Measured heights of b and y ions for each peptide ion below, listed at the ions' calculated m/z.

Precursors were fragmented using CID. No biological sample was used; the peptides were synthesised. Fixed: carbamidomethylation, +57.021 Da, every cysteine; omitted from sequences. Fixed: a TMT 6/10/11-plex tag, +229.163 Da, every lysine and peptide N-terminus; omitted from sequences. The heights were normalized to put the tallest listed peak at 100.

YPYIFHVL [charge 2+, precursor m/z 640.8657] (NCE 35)
368.229:5 y3, 393.234:3 b1, 515.298:4 y4, 525.784:100 b6^2, 575.318:87 b7^2
628.382:1 y5, 653.350:2 b3, 766.434:13 b4, 888.498:3 y7, 913.502:42 b5
1050.561:4 b6

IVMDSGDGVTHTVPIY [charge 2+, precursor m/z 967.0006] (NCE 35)
343.254:5 b1, 392.218:14 y3, 442.323:3 b2, 491.286:3 y4, 573.363:5 b3
671.337:24 b11^2, 688.390:32 b4, 721.861:70 b12^2, 729.393:3 y6, 771.395:100 b13^2
775.422:3 b5, 795.877:3 y15^2, 819.922:14 b14^2, 830.441:5 y7, 832.444:5 b6
876.464:59 b15^2, 947.471:38 b7, 986.531:8 y9, 1004.492:5 b8, 1103.560:24 b9
1204.608:22 b10, 1245.611:14 y12, 1341.667:8 b11, 1442.715:8 b12, 1541.783:38 b13
1590.747:5 y15

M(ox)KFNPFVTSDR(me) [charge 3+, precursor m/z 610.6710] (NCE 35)
189.135:23 y1, 304.162:3 y2, 367.735:4 b2^2, 377.206:4 b1, 391.194:3 y3
418.219:10 y7^2, 441.270:7 b3^2, 475.241:4 y8^2, 492.241:14 y4, 498.291:37 b4^2
546.817:5 b5^2, 548.775:2 y9^2, 591.310:79 y5, 620.352:16 b6^2, 669.886:25 b7^2
720.410:9 b8^2, 727.404:14 y10^2, 734.464:2 b2, 738.378:6 y6, 763.926:6 b9^2
821.439:100 b10^2, 835.431:57 y7, 949.474:6 y8, 995.575:4 b4, 1096.542:3 y9

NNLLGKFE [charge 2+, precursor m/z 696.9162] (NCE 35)
344.213:23 b1, 458.256:37 b2, 549.855:100 b6^2, 571.340:53 b3, 623.390:95 b7^2
652.387:16 y3, 684.424:35 b4, 709.408:63 y4, 741.446:16 b5, 822.492:63 y5
935.576:23 y6, 1049.619:28 y7

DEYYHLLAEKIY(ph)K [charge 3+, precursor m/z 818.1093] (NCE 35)
345.197:31 b1, 376.276:24 y1, 469.216:40 b5^2, 474.240:29 b2, 525.758:26 b6^2
545.327:54 y4^2, 582.300:9 b7^2, 609.849:10 y5^2, 617.819:13 b8^2, 619.305:40 y2
637.303:28 b3, 645.367:30 y6^2, 682.340:9 b9^2, 701.909:39 y7^2, 732.389:48 y3
758.451:36 y8^2, 800.366:69 b4, 826.981:12 y9^2, 860.969:100 b10^2, 908.512:27 y10^2
917.511:53 b11^2, 937.425:44 b5, 990.044:47 y11^2, 1039.026:20 b12^2, 1050.509:37 b6
1054.565:36 y12^2, 1089.647:20 y4, 1163.593:31 b7, 1218.690:5 y5, 1234.631:18 b8
1289.727:12 y6, 1363.673:21 b9, 1402.811:5 y7, 1515.895:2 y8

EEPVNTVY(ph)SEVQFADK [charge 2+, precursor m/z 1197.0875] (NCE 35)
359.213:20 b1, 376.276:72 y1, 488.255:100 b2, 491.303:24 y2, 562.340:29 y3
585.308:13 b3, 684.377:53 b4, 709.408:50 y4, 798.419:39 b5, 837.467:40 y5
855.403:8 y12^2, 899.467:24 b6, 904.937:2 y13^2, 936.535:50 y6, 953.464:5 y14^2
998.536:39 b7, 1017.985:3 y15^2, 1065.578:18 y7, 1152.610:48 y8, 1241.565:17 b8
1328.597:3 b9, 1395.640:59 y9, 1457.640:19 b10, 1494.708:23 y10, 1556.708:27 b11
1595.756:23 y11, 1684.767:24 b12, 1709.798:31 y12, 1808.867:15 y13, 1831.835:12 b13
1902.872:19 b14, 1905.920:65 y14

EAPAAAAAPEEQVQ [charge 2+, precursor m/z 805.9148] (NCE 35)
359.213:2 b1, 430.250:8 b2, 503.246:1 y4, 598.340:4 b4, 632.289:1 y5
669.377:13 b5, 729.341:80 y6, 740.414:20 b6, 811.451:6 b7, 871.416:8 y8
882.488:100 b8, 942.453:6 y9, 1013.490:3 y10, 1108.584:2 b10, 1181.580:4 y12
1237.626:2 b11, 1365.685:4 b12, 1464.753:2 b13

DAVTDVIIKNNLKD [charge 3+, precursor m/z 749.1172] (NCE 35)
345.197:25 b1, 416.234:19 b2, 416.740:4 y5^2, 491.303:17 y2, 515.303:23 b3
595.369:21 y6^2, 604.387:11 y3, 616.350:8 b4, 651.911:25 y7^2, 707.440:62 b9^2
708.453:26 y8^2, 718.430:21 y4, 731.377:100 b5, 757.987:74 y9^2, 764.461:19 b10^2
815.501:17 y10^2, 821.482:36 b11^2, 830.446:34 b6, 832.473:40 y5, 866.024:43 y11^2
878.024:25 b12^2, 915.559:25 y12^2, 943.530:36 b7, 951.077:51 y13^2, 1056.614:19 b8
1189.730:13 y6, 1302.815:8 y7, 1415.899:2 y8

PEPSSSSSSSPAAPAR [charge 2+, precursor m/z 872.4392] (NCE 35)
327.223:1 b1, 343.209:5 y3, 414.246:3 y4, 456.266:50 b2, 485.283:1 y5
553.318:2 b3, 582.336:12 y6, 640.350:5 b4, 644.810:1 y14^2, 669.368:4 y7
709.331:2 y15^2, 727.382:5 b5, 756.400:4 y8, 814.414:5 b6, 843.432:6 y9
901.446:3 b7, 930.464:6 y10, 988.478:3 b8, 1017.496:10 y11, 1075.510:5 b9
1104.528:8 y12, 1162.542:13 b10, 1191.560:4 y13, 1259.595:2 b11, 1288.613:100 y14
1330.632:8 b12, 1401.670:20 b13, 1417.655:4 y15, 1569.759:8 b15